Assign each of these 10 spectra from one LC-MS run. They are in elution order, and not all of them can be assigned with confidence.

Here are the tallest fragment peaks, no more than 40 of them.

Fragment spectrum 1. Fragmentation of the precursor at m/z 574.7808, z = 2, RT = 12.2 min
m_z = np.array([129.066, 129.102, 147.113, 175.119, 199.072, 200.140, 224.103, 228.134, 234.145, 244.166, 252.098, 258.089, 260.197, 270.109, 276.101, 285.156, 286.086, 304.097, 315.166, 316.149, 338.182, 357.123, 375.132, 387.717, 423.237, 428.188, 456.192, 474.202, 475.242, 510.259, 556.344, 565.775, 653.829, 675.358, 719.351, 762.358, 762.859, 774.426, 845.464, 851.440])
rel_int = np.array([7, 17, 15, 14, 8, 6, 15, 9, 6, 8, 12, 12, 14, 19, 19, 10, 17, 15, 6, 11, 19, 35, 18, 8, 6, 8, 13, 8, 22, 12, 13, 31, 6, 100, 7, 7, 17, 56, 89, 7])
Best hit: EC[+71.0371]AVVTHYR (0.90)
Assignments: 175.119 y1 | 276.101 a2 | 286.086 b2-H2O | 304.097 b2 | 338.182 y2 | 357.123 b3-H2O | 375.132 b3 | 387.717 y6^2 | 423.237 y7^2 | 456.192 b4-H2O | 474.202 b4 | 475.242 y3 | 510.259 y8^2 | 565.775 precursor-H2O^2 | 675.358 y5 | 774.426 y6 | 845.464 y7

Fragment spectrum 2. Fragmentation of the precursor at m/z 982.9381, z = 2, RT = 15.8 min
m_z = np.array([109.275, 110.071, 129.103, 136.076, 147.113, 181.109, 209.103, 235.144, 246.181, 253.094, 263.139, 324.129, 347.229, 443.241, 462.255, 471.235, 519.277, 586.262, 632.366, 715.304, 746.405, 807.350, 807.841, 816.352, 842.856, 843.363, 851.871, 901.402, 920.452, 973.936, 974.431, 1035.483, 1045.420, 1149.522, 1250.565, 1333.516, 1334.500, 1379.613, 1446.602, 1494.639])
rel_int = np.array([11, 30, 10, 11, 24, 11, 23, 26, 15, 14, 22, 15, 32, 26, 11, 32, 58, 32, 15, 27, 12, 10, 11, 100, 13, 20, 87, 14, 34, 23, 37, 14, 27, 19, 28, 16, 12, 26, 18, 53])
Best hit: YVAHDETNDC[+71.0371]NIGDTVK (0.90)
Assignments: 110.071 imm H | 129.103 y1-H2O | 136.076 imm Y | 147.113 y1 | 181.109 internal AH-CO | 209.103 internal AH | 235.144 a2 | 246.181 y2 | 253.094 internal HD | 263.139 b2 | 324.129 internal AHD | 347.229 y3 | 443.241 a4 | 462.255 y4 | 471.235 b4 | 519.277 y5 | 586.262 b5 | 632.366 y6 | 715.304 b6 | 746.405 y7 | 807.350 y14-H2O^2 | 807.841 y14-NH3^2 | 816.352 b7 | 843.363 y15-NH3^2 | 851.871 y15^2 | 901.402 y16^2 | 920.452 y8 | 973.936 precursor-H2O^2 | 974.431 precursor-NH3^2 | 1035.483 y9 | 1045.420 b9 | 1149.522 y10 | 1250.565 y11 | 1333.516 b11 | 1379.613 y12 | 1446.602 b12 | 1494.639 y13

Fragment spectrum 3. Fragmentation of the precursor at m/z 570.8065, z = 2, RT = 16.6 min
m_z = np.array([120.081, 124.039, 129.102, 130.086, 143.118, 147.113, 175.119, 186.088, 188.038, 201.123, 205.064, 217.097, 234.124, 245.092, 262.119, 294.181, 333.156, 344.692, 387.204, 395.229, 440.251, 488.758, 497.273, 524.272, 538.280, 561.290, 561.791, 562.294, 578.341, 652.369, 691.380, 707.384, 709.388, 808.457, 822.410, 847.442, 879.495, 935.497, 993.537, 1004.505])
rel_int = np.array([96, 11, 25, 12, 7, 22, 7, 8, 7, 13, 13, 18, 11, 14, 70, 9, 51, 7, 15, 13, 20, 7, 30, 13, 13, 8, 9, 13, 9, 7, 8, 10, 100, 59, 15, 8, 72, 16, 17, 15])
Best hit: FNAVGKETFK (0.99)
Assignments: 120.081 imm F | 129.102 y1-H2O | 130.086 y1-NH3 | 147.113 y1 | 186.088 internal NA | 234.124 a2 | 245.092 b2-NH3 | 262.119 b2 | 294.181 y2 | 333.156 b3 | 395.229 y3 | 440.251 y8^2 | 488.758 y9-NH3^2 | 497.273 y9^2 | 524.272 y4 | 562.294 precursor-NH3^2 | 652.369 y5 | 691.380 y6-H2O | 709.388 y6 | 808.457 y7 | 879.495 y8 | 993.537 y9

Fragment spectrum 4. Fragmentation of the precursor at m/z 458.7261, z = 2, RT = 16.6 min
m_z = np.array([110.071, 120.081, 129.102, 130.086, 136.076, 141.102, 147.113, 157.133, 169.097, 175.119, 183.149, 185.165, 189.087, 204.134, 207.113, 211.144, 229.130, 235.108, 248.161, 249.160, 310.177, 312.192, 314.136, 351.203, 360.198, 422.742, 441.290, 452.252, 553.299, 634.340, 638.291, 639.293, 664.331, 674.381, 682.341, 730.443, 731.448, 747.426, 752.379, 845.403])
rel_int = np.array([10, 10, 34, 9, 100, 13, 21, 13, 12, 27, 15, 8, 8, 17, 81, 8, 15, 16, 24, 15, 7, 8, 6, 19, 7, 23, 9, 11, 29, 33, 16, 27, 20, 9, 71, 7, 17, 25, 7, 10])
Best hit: AYETTFGK (0.99)
Assignments: 120.081 imm F | 129.102 y1-H2O | 130.086 y1-NH3 | 136.076 imm Y | 147.113 y1 | 204.134 y2 | 207.113 a2 | 235.108 b2 | 351.203 y3 | 452.252 y4 | 553.299 y5 | 664.331 y6-H2O | 682.341 y6 | 845.403 y7

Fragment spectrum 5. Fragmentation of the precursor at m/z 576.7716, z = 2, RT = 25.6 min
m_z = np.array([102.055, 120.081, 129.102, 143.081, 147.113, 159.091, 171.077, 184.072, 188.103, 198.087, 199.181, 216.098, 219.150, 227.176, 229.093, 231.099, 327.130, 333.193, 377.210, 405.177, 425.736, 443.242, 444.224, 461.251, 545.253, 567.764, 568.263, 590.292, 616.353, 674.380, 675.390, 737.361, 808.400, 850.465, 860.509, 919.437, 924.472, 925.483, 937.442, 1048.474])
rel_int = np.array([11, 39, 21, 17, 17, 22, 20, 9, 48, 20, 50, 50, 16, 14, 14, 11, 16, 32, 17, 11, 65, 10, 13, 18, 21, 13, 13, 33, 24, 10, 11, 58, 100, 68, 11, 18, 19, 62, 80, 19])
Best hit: NTEAFEQWK (0.99)
Assignments: 102.055 imm E | 120.081 imm F | 129.102 y1-H2O | 147.113 y1 | 159.091 imm W | 188.103 a2 | 198.087 b2-H2O | 216.098 b2 | 231.099 internal TE | 327.130 b3-H2O | 333.193 y2 | 405.177 internal FEQ | 443.242 y3-H2O | 444.224 y3-NH3 | 461.251 y3 | 567.764 precursor-H2O^2 | 568.263 precursor-NH3^2 | 590.292 y4 | 737.361 y5 | 808.400 y6 | 919.437 y7-H2O | 937.442 y7

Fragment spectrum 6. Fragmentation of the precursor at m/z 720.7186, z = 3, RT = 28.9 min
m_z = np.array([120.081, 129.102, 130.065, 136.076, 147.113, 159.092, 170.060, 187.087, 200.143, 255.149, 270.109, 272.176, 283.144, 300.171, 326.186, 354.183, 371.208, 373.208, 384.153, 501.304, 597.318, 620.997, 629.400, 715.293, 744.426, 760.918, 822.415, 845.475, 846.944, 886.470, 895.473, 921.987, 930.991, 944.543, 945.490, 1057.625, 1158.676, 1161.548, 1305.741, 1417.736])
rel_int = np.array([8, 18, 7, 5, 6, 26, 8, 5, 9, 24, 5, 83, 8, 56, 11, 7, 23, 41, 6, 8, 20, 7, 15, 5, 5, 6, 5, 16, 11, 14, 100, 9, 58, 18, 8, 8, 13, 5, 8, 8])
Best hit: WLAPGDNTFTIVTDKKPEK (0.99)
Assignments: 120.081 imm F | 129.102 y1-H2O | 147.113 y1 | 159.092 imm W | 270.109 internal PGD | 272.176 a2 | 300.171 b2 | 371.208 b3 | 373.208 y3 | 384.153 internal PGDN | 501.304 y4 | 597.318 y16^3 | 620.997 y17^3 | 629.400 y5 | 744.426 y6 | 760.918 y13^2 | 845.475 y7 | 846.944 y15^2 | 886.470 y16-H2O^2 | 895.473 y16^2 | 921.987 y17-H2O^2 | 930.991 y17^2 | 944.543 y8 | 1057.625 y9 | 1158.676 y10 | 1305.741 y11

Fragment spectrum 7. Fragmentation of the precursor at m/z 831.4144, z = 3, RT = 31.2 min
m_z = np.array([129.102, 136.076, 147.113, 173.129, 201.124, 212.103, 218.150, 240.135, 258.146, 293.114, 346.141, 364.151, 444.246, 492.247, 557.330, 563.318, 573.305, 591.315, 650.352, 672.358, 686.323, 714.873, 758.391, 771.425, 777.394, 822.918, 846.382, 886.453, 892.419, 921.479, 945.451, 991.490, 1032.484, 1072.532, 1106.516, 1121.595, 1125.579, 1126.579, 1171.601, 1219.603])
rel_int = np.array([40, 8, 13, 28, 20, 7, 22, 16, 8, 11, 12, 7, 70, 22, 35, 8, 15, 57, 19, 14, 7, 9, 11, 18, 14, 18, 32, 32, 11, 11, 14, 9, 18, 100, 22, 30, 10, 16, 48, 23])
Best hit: TVISQLHNLDPNQSVGYNMAYK (0.90)
Assignments: 129.102 y1-H2O | 136.076 imm Y | 147.113 y1 | 173.129 a2 | 201.124 b2 | 686.323 y12^2 | 846.382 y7 | 945.451 y8 | 1032.484 y9 | 1121.595 b10
Likely also present: FSEKVWDVDLPEAK (2+, m/z 831.92): 218.150 y2 | 364.151 b3 | 444.246 y4 | 492.247 b4 | 557.330 y5 | 591.315 b5 | 672.358 y6 | 771.425 y7 | 777.394 b6 | 886.453 y8 | 892.419 b7 | 991.490 b8 | 1072.532 y9 | 1106.516 b9 | 1171.601 y10 | 1219.603 b10

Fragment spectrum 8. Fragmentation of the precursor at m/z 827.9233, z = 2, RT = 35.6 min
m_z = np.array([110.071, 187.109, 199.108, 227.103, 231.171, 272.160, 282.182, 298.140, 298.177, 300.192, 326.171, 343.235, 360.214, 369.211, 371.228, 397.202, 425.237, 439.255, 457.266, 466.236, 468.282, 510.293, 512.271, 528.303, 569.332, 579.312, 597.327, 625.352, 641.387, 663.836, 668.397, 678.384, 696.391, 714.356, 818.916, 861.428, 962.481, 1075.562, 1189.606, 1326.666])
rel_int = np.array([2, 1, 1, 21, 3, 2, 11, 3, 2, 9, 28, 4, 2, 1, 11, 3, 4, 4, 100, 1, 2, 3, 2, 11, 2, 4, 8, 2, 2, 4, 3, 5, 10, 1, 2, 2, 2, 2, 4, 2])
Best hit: TAGVHNLTFGTFFSR (0.90)
Assignments: 110.071 imm H | 663.836 y11^2 | 714.356 y6 | 818.916 precursor-H2O^2 | 861.428 y7 | 962.481 y8 | 1075.562 y9 | 1189.606 y10 | 1326.666 y11

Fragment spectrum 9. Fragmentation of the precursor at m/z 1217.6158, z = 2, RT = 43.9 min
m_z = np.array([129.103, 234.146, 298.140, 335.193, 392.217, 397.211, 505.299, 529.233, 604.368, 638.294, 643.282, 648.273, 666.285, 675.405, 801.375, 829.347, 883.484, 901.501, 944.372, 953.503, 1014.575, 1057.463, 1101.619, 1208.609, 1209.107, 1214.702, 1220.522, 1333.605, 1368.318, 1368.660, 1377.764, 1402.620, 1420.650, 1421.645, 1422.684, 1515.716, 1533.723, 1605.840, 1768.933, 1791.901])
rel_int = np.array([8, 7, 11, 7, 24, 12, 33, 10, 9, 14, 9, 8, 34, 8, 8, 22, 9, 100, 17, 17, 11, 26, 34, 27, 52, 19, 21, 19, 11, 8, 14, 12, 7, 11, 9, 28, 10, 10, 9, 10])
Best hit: EGDNLHYDLYISIPEAVLGTSK (0.99)
Assignments: 129.103 y1-H2O | 234.146 y2 | 298.140 internal PEA | 335.193 y3 | 392.217 y4 | 397.211 internal PEAV | 505.299 y5 | 604.368 y6 | 638.294 a6 | 648.273 b6-H2O | 666.285 b6 | 675.405 y7 | 829.347 b7 | 883.484 y9-H2O | 901.501 y9 | 944.372 b8 | 953.503 y17^2 | 1014.575 y10 | 1057.463 b9 | 1101.619 y11 | 1208.609 precursor-H2O^2 | 1209.107 precursor-NH3^2 | 1214.702 y12 | 1220.522 b10 | 1333.605 b11 | 1377.764 y13 | 1402.620 b12-H2O | 1420.650 b12 | 1421.645 b12 isotope | 1515.716 b13-H2O | 1533.723 b13 | 1768.933 y16

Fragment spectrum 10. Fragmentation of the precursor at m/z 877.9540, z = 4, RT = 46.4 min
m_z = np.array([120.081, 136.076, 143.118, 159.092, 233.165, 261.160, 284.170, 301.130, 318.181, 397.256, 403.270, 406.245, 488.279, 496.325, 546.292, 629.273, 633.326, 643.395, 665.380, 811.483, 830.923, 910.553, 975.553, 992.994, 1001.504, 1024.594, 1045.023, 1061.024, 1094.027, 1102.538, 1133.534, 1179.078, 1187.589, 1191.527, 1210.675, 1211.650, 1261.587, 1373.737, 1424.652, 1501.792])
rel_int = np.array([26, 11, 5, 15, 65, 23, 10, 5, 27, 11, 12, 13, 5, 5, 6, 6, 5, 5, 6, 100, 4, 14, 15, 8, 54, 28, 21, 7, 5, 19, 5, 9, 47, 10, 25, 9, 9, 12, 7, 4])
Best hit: KLNDYNLAYVHLSEPFTDVSNIPFAVTEIAK (0.60)
Assignments: 120.081 imm F | 136.076 imm Y | 488.279 y9^2 | 830.923 b14^2 | 975.553 y9 | 1061.024 b18^2
Likely also present: FIGIDSPGSMQQYWNVPAFVLHK (3+, m/z 878.78): 261.160 b2 | 284.170 y2 | 318.181 b3 | 397.256 y3 | 496.325 y4 | 546.292 b5 | 633.326 b6 | 643.395 y5 | 811.483 y7 | 910.553 y8 | 1024.594 y9 | 1133.534 b11 | 1210.675 y10 | 1261.587 b12 | 1373.737 y11 | 1424.652 b13 | 1501.792 y12

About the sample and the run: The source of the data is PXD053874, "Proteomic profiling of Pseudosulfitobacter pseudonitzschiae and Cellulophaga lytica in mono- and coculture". The study's record names Cellulophaga lytica and Pseudosulfitobacter pseudonitzschiae. Conditions of this sample: material: cells from agar colonies; medium: RMAR agar (1.2% agar). Digestion: trypsin. Instrument = Orbitrap Exploris 480; fragmentation = HCD.